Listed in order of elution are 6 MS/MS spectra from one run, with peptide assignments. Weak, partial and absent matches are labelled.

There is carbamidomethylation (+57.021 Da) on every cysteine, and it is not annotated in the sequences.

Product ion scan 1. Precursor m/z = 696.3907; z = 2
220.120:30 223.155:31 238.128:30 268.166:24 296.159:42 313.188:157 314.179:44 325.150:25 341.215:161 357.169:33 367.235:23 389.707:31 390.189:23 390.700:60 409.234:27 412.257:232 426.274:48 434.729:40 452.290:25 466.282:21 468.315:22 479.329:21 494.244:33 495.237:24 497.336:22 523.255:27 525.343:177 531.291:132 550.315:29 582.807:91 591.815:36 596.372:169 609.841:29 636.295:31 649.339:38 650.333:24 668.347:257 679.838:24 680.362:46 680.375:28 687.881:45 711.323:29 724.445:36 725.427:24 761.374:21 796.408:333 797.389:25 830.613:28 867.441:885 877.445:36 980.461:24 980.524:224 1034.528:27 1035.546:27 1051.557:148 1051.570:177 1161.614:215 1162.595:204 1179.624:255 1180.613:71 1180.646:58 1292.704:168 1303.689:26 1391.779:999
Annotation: 1391.78 [precursor], 867.44 [y8], 796.41 [y7], 668.35 [y6], 1179.62 [y11], 412.26 [b4], 980.52 [y9], 1161.61 [y11-H2O], 1162.60 [y11-NH3], 525.34 [b5], 1051.57 [y10], 596.37 [b6], 1292.70 [y12], 341.22 [b3], 313.19 [LQA internal], 531.29 [y5], 426.27 [LQAL internal], 687.88 [precursor-NH3^2+], 724.45 [b7], 389.71 [y7-H2O^2+], 1034.53 [y10-NH3], 650.33 [y6-H2O], 390.19 [y7-NH3^2+]
Hits:
1) VLQALAQHGALDR, probability 99%
Modified residues: none; Precursor error: -0.9 ppm

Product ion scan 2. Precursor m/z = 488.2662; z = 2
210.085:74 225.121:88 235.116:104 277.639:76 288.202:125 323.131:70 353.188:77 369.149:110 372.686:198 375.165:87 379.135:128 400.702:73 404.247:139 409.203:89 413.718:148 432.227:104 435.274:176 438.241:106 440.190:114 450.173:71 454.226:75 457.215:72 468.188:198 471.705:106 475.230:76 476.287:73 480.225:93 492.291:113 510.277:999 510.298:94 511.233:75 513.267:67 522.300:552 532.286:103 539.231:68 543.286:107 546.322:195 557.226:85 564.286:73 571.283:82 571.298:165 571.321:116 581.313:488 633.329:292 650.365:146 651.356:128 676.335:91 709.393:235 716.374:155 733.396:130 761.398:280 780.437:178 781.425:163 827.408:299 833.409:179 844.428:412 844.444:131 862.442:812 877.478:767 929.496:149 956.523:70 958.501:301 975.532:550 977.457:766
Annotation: 862.44 [y7], 522.30 [y4], 844.43 [y7-H2O], 633.33 [y5-NH3], 435.27 [y3], 716.37 [y6-NH3], 650.37 [y5], 733.40 [y6], 288.20 [y2], 225.12 [b2-H2O], 454.23 [b4]
Hits:
1) LET[-18.0106]QSFLR, probability 85%
Modified residues: dehydration on T3; Precursor error: -0.7 ppm

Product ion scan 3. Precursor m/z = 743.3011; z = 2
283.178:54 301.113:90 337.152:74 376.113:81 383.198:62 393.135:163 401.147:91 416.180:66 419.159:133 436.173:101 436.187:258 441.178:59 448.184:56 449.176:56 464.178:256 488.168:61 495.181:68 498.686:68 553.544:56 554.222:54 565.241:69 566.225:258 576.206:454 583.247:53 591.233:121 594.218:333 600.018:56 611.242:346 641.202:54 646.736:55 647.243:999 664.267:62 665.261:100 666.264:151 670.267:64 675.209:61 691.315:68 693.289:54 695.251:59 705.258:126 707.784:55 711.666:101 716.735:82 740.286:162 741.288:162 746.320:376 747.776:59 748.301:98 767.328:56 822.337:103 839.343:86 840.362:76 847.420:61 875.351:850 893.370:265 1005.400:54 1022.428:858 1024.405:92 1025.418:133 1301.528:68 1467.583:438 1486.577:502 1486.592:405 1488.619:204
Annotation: 647.24 [y6], 1022.43 [y9], 875.35 [y8], 576.21 [y5], 746.32 [y7], 611.24 [b5], 594.22 [b5-NH3], 893.37 [b8-NH3], 464.18 [b4], 740.29 [b6], 822.34 [b7-NH3], 301.11 [b3], 839.34 [b7], 416.18 [y4], 707.78 [y12^2+], 554.22 [NYFE internal], 1005.40 [y9-NH3], 583.25 [a5]
Hits:
1) ADNYFEVACDD[-18.0106]GK, probability 45%
2) ADNYFEVACD[-18.0106]DGK, probability 45%

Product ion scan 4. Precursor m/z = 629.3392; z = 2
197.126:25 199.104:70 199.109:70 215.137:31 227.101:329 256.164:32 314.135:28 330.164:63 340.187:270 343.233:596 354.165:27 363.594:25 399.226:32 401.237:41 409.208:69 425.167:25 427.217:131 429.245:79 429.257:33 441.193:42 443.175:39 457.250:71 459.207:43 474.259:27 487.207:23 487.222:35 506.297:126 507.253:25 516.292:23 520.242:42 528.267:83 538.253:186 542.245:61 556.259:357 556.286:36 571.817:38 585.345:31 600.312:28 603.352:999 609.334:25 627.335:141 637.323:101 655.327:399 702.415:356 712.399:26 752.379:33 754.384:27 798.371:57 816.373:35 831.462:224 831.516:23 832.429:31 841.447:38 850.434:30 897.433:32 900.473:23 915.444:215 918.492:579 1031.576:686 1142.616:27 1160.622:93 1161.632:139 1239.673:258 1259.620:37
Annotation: 603.35 [y5], 1031.58 [y9], 343.23 [y3], 918.49 [y8], 655.33 [b6], 556.26 [b5], 702.42 [y6], 227.10 [b2], 340.19 [b3], 831.46 [y7], 915.44 [b8], 538.25 [b5-H2O], 627.34 [a6], 427.22 [b4], 506.30 [y4], 637.32 [b6-H2O], 1160.62 [y10], 528.27 [a5], 199.11 [a2], 409.21 [b4-H2O], 330.16 [ELS internal], 459.21 [ELSE internal], 571.82 [y10-H2O^2+], 752.38 [b7], 399.23 [a4], 897.43 [b8-H2O], 1142.62 [y10-H2O], 516.29 [y9^2+], 900.47 [y8-H2O]
Hits:
1) PELSEVPYPVK, probability 99%
Modified residues: none; Precursor error: -1.1 ppm

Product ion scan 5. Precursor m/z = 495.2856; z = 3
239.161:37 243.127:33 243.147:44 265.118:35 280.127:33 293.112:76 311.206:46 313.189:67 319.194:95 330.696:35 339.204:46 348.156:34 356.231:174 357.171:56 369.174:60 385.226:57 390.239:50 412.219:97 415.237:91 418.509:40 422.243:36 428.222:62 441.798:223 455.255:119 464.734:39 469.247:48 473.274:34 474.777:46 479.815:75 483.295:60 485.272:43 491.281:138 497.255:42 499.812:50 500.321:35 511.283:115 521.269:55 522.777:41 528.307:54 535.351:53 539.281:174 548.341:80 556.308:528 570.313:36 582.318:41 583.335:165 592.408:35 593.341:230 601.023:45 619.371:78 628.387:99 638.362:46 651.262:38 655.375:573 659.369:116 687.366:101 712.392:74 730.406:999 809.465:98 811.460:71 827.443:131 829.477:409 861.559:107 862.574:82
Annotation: 730.41 [y8], 655.38 [b6], 556.31 [b5], 829.48 [y9], 356.23 [b3], 539.28 [b5-NH3], 583.34 [b12^2+], 491.28 [y5], 659.37 [y7], 319.19 [y3], 415.24 [y9^2+], 712.39 [y8-H2O], 811.46 [y9-H2O], 390.24 [y4], 339.20 [b3-NH3], 243.15 [b2], 485.27 [b4], 473.27 [y5-H2O]
Hits:
1) KNLEAVVAS[-18.0106]VTAATK, probability 85%
Modified residues: dehydration on S9; Precursor error: -3.8 ppm

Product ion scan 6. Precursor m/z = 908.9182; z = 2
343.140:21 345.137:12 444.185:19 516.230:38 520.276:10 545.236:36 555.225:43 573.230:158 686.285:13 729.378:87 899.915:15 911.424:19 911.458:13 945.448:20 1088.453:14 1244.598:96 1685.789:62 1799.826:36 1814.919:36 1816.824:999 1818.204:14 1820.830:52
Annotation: 1816.82 [precursor], 573.23 [b5], 1244.60 [y12], 729.38 [y7], 1685.79 [y16], 555.23 [b5-H2O], 516.23 [PTTTD internal], 545.24 [a5], 343.14 [b3], 945.45 [y9], 444.19 [b4], 899.92 [precursor-H2O^2+], 1088.45 [b10], 345.14 [NTE internal]
Hits:
1) MPNTEPTTTDPDALADK, probability 90%
Modified residues: none; Precursor error: +1.2 ppm

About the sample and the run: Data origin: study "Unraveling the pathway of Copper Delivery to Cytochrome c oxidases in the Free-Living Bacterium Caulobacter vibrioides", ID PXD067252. Sample: Caulobacter vibrioides NA1000. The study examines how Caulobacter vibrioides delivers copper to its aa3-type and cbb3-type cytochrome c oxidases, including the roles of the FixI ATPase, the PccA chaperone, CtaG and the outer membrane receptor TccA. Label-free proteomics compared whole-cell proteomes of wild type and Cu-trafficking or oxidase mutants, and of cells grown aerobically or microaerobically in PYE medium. Sample conditions: strain: NA1000; material: whole cells. The proteins were cleaved with trypsin. Instrument for these spectra: timsTOF Pro.